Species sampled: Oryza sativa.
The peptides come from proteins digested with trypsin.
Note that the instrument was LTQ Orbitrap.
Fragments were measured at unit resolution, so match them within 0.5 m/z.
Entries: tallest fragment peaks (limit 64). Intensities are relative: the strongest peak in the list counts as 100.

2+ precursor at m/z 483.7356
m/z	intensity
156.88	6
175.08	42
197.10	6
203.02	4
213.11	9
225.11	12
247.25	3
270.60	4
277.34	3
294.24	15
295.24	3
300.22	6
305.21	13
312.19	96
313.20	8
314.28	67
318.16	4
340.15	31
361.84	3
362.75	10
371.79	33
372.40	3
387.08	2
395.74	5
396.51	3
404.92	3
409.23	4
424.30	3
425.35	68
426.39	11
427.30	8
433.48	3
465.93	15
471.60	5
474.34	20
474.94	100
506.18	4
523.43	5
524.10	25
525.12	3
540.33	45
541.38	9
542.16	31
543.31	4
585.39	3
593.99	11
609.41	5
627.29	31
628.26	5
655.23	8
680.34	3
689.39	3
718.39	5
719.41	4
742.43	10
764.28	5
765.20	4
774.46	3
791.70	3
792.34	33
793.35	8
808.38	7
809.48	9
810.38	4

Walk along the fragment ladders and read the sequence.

The precursor appears at m/z 483.7356 with charge 2+; its neutral mass is 965.457 Da.

y ladder, read from the C-terminal end, beginning with water plus a proton (19.018):
y1 175.08: +156.06 = R
y3 425.35: +250.27 = possibly H + L/I, or S + Y
y4 540.33: +114.98 = D
y5 627.29: +86.96 = S
y6 742.43: +115.14 = D
Intact peptide (MH+) less the final y ion: 224.03 = possibly H + S

From the N-terminus, the b series, with one proton (1.007) as its origin:
b2 225.11: +224.10 = possibly H + S
b3 340.15: +115.04 = D
b5 542.16: +202.01 = possibly A + M, or D + S, or T + T
b6 655.23: +113.07 = L/I
b7 792.34: +137.11 = H
Remaining mass between the last b ion and MH+ - H2O: 156.11 = R

Combined: <gap 224.10>DSDLHR. These steps give only the mass of each gap. L = Leu or Ile.

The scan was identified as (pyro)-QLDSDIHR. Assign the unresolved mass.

224.10 Da is (pyro)-QL, whose residues add up to 224.116.
The whole peptide comes to 965.457 Da, against 965.457 measured.

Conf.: confident, 99%
Peak identities: y1 +R (175.08), y3 +IH (425.35), y4 +D (540.33), y5 +S (627.29), y5²⁺ (314.28), y6 +D (742.43), y6²⁺ (371.79), b2 +(pyro)-QL (225.11), b3 +D (340.15), b5 +SD (542.16), b6 +I (655.23), b7 +H (792.34), y2-H2O (294.24), y5-H2O²⁺ (305.21), y6-H2O²⁺ (362.75), b4-H2O (409.23), b5-H2O (524.10), a2 (197.10), y2 or a3 (312.19), parent-H2O²⁺ (474.94), y3+i (426.39), y4+i (541.38), b5+i (543.31), y5+i (628.26), b7+i (793.35)